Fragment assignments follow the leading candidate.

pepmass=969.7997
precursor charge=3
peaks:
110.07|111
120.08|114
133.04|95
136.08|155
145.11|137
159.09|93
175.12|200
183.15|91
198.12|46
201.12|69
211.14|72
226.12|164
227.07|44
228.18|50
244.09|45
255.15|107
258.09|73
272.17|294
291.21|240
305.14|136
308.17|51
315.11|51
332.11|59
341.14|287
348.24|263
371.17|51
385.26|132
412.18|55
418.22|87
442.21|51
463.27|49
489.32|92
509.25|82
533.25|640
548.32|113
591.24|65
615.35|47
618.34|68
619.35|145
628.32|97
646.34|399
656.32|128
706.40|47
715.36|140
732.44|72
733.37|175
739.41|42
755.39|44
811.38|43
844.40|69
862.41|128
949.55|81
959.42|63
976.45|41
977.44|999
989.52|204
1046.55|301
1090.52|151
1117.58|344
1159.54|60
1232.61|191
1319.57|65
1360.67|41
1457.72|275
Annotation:
133.04	C(cam) immonium
136.08	Y immonium
145.11	intact tag
175.12	y1
183.15	LP-CO internal
198.12	PQ-CO internal
201.12	LS internal
211.14	LP internal
226.12	PQ internal
244.09	QD internal
255.15	y2-NH3
258.09	PC(+57.02) internal
272.17	y2
305.14	b1
315.11	GPC(+57.02) internal
332.11	SED internal
341.14	PQD internal
371.17	PC(+57.02)L internal
385.26	y3
412.18	PQDA internal
418.22	b2
442.21	PC(+57.02)LA internal
533.25	b3
548.32	y4
618.34	a4
619.35	y5
628.32	b4-H2O
646.34	b4
715.36	b5-H2O
732.44	y6
733.37	b5
844.40	b6-H2O
862.41	b6
959.42	b7-H2O
977.44	b7
989.52	y8
1046.55	y9
1090.52	b8
1117.58	y10
1232.61	y11
1319.57	b10-H2O
1360.67	y12
1457.72	y13
First choice: (+144.10)-C(+57.02)LDLSEDIC(+57.02)SLPQDAGPC(+57.02)LAYLPR
Est. probability: 0.99
Modifications: an iTRAQ 4-plex tag on the N-terminus, carbamidomethylation on C1, carbamidomethylation on C9 and carbamidomethylation on C18 | Calculated monoisotopic mass: 2906.3734 Da | Mass error: +1.3 ppm | Intensity explained: 80% | Bond coverage: 20 of 23 | Taxon: Mus musculus | Precursor neutral mass: 2906.377 Da | Residues whose order the peaks leave open: C9-L11, P17-C18

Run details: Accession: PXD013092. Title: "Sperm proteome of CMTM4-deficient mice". Source organism: Mus musculus. Protein cleavage by trypsin. MS instrument: Q Exactive.